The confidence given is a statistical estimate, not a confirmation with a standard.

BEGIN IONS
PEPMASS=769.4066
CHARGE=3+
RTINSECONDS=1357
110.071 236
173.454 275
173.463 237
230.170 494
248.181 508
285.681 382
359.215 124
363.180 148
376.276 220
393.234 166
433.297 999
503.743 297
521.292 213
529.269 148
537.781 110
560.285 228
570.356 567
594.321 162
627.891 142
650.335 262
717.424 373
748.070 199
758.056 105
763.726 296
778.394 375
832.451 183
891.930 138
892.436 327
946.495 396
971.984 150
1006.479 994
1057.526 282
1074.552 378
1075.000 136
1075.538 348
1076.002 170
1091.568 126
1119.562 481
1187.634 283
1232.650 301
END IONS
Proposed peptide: [TMT6plex]-YQEQNNILQNDFHGK[TMT6plex]
Est. probability: 99%
Theoretical neutral mass: 2305.1857 Da; Precursor mass error: +5.3 ppm; Intensity explained: 74%; Precursor neutral mass: 2305.198 Da
Assignments: 110.071 imm(H), 230.170 whole tag, 285.681 y3²⁺, 359.215 y4²⁺, 376.276 y1, 393.234 b1, 433.297 y2, 521.292 b2, 529.269 y7-NH3²⁺, 537.781 y7²⁺, 570.356 y3, 594.321 y8²⁺, 650.335 b3, 717.424 y4, 763.726 parent-NH3³⁺, 778.394 b4, 832.451 y5, 892.436 b5, 946.495 y6, 1006.479 b6, 1057.526 y7-NH3, 1074.552 y7, 1091.568 a7, 1119.562 b7, 1187.634 y8, 1232.650 b8

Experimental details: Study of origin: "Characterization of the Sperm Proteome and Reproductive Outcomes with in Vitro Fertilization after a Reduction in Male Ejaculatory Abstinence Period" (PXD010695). In terms of species, the sample is from Homo sapiens. Conditions of this sample: material: sperm from semen; clinical group: normal. The digesting enzyme was trypsin. The instrument in this experiment was Orbitrap Fusion; ions were fragmented by HCD.